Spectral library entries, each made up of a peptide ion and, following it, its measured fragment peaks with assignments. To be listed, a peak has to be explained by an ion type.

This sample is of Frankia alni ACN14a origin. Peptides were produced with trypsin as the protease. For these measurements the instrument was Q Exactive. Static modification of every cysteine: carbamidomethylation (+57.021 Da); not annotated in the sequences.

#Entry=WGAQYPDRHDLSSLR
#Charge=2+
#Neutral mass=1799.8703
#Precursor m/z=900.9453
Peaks
158.093[2] [y1-NH3]
159.092[3] [immonium W]
175.119[46] [y1]
200.101[3] [internal AQ]
201.123[3] [internal LS]
244.108[6] [b2]
257.124[3] [internal GAQ]
288.202[7] [y2]
315.144[7] [b3]
375.233[3] [y3]
426.178[4] [b4-NH3]
443.204[11] [b4]
462.264[7] [y4]
492.273[53] [y8++]
557.338[3] [y5-H2O]
558.322[2] [y5-NH3]
575.351[100] [y5]
578.274[7] [a5]
589.802[2] [y10-NH3++]
598.312[8] [y10++]
606.266[13] [b5]
670.309[4] [b11++]
671.332[3] [y11-NH3++]
679.846[6] [y11++]
690.377[9] [y6]
713.826[2] [b12++]
735.361[3] [y12-NH3++]
743.873[3] [y12++]
748.338[4] [b13-H2O++]
757.347[3] [b13++]
779.392[4] [y13++]
807.901[11] [y14++]
810.402[3] [y7-NH3]
813.889[7] [b14++]
818.352[11] [b7]
827.435[23] [y7]
891.937[52] [precursor-H2O++]
892.434[89] [precursor-NH3++]
966.518[8] [y8-NH3]
974.449[8] [b8]
983.538[20] [y8]
1111.511[3] [b9]
1178.592[31] [y10-NH3]
1209.497[3] [b10-NH3]
1226.534[77] [b10]
1339.628[3] [b11]
1341.657[11] [y11-NH3]
1608.746[3] [b14-H2O]
How sure: 99%

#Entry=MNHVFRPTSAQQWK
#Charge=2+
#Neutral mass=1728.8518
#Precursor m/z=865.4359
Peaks
129.102[27] [y1-H2O]
130.086[18] [y1-NH3]
147.113[32] [y1]
159.092[86] [immonium W]
209.140[4] [internal HV-CO]
237.134[19] [internal HV]
315.182[8] [y2-H2O]
316.164[19] [y2-NH3]
333.192[96] [y2]
365.139[21] [b3-H2O]
366.122[16] [b3-NH3]
383.150[96] [b3]
443.238[23] [y3-H2O]
444.226[30] [y3-NH3]
454.220[8] [a4]
461.248[20] [y3]
465.190[5] [b4-NH3]
482.218[47] [b4]
571.289[8] [b10++]
572.282[6] [y4-NH3]
589.314[5] [y4]
613.296[5] [internal PTSAQQ]
629.288[19] [b5]
635.311[53] [b11++]
660.342[7] [y5]
690.826[22] [b12-NH3++]
699.341[100] [b12++]
734.375[17] [y12-NH3++]
742.890[36] [y12++]
747.382[13] [y6]
785.389[44] [b6]
792.381[22] [b13++]
799.915[15] [y13++]
856.429[22] [precursor-H2O++]
856.920[75] [precursor-NH3++]
928.451[6] [y8-NH3]
945.479[37] [y8]
983.487[5] [b8]
1070.529[5] [b9]
1084.543[8] [y9-NH3]
1101.581[18] [y9]
1113.558[14] [a10]
1141.559[37] [b10]
1231.626[14] [y10-NH3]
1241.628[28] [a11]
1248.655[51] [y10]
1252.591[6] [b11-NH3]
1269.615[74] [b11]
1330.680[7] [y11-NH3]
1347.710[37] [y11]
1369.675[58] [a12]
1380.647[5] [b12-NH3]
1381.646[5] [b12-NH3 13C]
1397.673[96] [b12]
1484.781[6] [y12]
1555.763[17] [a13]
1583.751[8] [b13]
How sure: 99%

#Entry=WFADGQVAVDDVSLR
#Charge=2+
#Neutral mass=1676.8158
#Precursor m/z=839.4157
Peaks
120.081[11] [immonium F]
158.094[2] [y1-NH3]
159.092[30] [immonium W]
171.113[2] [internal VA]
173.129[4] [internal SL-CO]
175.119[19] [y1]
186.088[5] [internal GQ]
187.071[2] [internal AD]
191.118[2] [internal FA-CO]
201.123[4] [internal SL]
219.113[4] [internal FA]
228.135[3] [internal QV]
271.176[2] [y2-NH3]
285.157[3] [internal GQV]
288.203[4] [y2]
301.115[6] [internal DGQ]
306.160[71] [a2]
334.155[33] [b2]
358.209[3] [y3-NH3]
372.151[6] [internal ADGQ]
375.235[11] [y3]
391.161[2] [internal FADG]
400.183[3] [internal DGQV]
401.168[2] [internal AVDD]
405.193[12] [b3]
474.304[37] [y4]
520.220[7] [b4]
549.246[2] [a5]
559.231[2] [b5-H2O]
577.240[4] [b5]
589.332[30] [y5]
688.272[7] [b6-NH3]
704.358[29] [y6]
787.345[2] [b7-NH3]
803.427[35] [y7]
857.436[2] [y8-NH3]
874.464[100] [y8]
973.533[60] [y9]
1083.571[2] [y10-H2O]
1084.572[6] [y10-NH3]
1101.589[11] [y10]
1141.592[4] [y11-NH3]
1158.613[50] [y11]
1255.627[2] [y12-H2O]
1256.621[3] [y12-NH3]
1273.640[39] [y12]
1326.672[4] [y13-H2O]
1327.657[5] [y13-NH3]
1344.678[67] [y13]
1474.720[2] [y14-NH3]
1491.749[10] [y14]
How sure: 99%

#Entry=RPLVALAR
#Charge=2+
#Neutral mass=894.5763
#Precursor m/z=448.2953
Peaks
70.066[50] [immonium P]
72.082[17] [immonium V]
86.097[100] [immonium L/I]
112.087[26] [immonium R-NH3]
129.113[1] [a1]
143.118[1] [internal VA-CO]
157.108[44] [y1-H2O]
158.092[17] [y1-NH3]
171.113[1] [internal VA]
175.119[82] [y1]
183.149[5] [internal PL-CO]
211.144[5] [internal PL]
229.130[12] [y2-NH3]
237.135[4] [b2-NH3]
246.155[5] [y2]
269.179[1] [b5++]
359.241[2] [y3]
370.246[11] [y7++]
381.251[2] [internal PLVA]
430.276[6] [y4]
439.291[20] [precursor-H2O++]
439.784[87] [precursor-NH3++]
466.316[2] [b4]
520.324[4] [b5-NH3]
529.347[12] [y5]
537.351[12] [b5]
622.441[4] [a6]
633.414[2] [b6-NH3]
642.430[7] [y6]
650.434[14] [b6]
693.476[10] [a7]
704.439[2] [b7-NH3]
721.474[11] [b7]
739.482[34] [y7]
How sure: 99%